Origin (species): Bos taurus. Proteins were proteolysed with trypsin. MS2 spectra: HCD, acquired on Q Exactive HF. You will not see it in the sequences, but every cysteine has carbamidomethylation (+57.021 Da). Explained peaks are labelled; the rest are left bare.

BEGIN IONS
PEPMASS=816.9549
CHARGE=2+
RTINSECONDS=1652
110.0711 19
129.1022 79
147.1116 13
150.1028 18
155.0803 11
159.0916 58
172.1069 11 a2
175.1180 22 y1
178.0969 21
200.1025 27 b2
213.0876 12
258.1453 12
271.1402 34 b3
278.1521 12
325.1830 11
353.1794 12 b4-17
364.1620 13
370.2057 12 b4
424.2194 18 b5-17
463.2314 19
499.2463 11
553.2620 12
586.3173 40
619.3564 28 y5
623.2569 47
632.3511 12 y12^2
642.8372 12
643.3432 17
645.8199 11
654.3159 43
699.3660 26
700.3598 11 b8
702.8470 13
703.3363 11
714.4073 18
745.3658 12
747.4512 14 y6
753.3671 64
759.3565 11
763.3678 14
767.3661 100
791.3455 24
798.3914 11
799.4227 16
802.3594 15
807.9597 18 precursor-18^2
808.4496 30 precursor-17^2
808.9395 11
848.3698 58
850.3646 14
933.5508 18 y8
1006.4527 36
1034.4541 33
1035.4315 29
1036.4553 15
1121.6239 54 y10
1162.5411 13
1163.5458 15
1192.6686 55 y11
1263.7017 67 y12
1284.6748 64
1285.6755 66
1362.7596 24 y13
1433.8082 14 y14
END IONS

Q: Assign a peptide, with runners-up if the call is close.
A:
1. QAAVAASTSVKPIFSR	0.99

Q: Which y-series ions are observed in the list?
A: y1, y5, y6, y8, y10, y11, y12, y13 and y14.

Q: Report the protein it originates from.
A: NADH dehydrogenase [ubiquinone] 1 alpha subcomplex subunit 6 (NDUFA6, Q02366), residues 8 to 23.